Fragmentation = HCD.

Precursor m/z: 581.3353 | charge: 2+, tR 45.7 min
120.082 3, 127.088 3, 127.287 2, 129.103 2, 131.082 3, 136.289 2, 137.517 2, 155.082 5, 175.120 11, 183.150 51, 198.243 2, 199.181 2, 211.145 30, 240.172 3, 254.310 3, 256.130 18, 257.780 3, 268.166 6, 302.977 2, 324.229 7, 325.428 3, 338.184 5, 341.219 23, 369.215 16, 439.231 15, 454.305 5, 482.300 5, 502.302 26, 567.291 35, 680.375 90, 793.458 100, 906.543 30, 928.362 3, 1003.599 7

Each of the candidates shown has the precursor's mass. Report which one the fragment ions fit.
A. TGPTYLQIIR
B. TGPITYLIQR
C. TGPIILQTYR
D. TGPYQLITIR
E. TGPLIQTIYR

Option: C; peptide: TGPIILQTYR. A count of matched b and y ions gives 5 for A, 7 for B, 12 for C, 5 for D and 10 for E.

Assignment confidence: 0.99
Matched peaks: y1 at 175.120, y2 at 338.184, y3 at 439.231, y4 at 567.291, y5 at 680.375, y6 at 793.458, y7 at 906.543, y8 at 1003.599, y8 2+ at 502.302, b3 at 256.130, b4 at 369.215, b5 at 482.300, a2 at 131.082, a4 at 341.219, a5 at 454.305, int GP-CO at 127.088, int GP at 155.082, int PI-CO at 183.150, int PI at 211.145, int GPI at 268.166, int PII at 324.229